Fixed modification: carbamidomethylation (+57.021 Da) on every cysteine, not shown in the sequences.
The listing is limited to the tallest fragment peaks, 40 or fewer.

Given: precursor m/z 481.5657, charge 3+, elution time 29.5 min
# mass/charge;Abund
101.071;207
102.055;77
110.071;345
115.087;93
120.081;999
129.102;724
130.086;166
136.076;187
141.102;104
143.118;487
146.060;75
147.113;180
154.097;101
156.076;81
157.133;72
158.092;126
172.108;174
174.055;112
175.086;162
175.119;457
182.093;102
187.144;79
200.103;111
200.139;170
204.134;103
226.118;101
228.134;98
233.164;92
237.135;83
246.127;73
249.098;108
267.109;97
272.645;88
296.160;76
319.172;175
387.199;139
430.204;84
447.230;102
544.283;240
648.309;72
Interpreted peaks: 175.119 [y1 +R], 319.172 [y3 +GS], 447.230 [y4 +Q], 544.283 [y5 +P], 272.645 [y5^2], 648.309 [y11^2], 158.092 [y1-NH3], 430.204 [y4-NH3], 101.071 [imm Q], 102.055 [imm E], 110.071 [imm H], 120.081 [imm F]
First choice: FWEHVAEPQGSR
ID confidence: fairly confident
PTMs: none | Matched intensity: 42% | Cleavages seen: 5 of 11 | Specificity: one end was not made by the enzyme | Order not fixed by the main ion series: W2-E7, G10-S11

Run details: Sample details: genotype: wild type. Proteins were subjected to digestion with trypsin. Fragment ions were generated by HCD.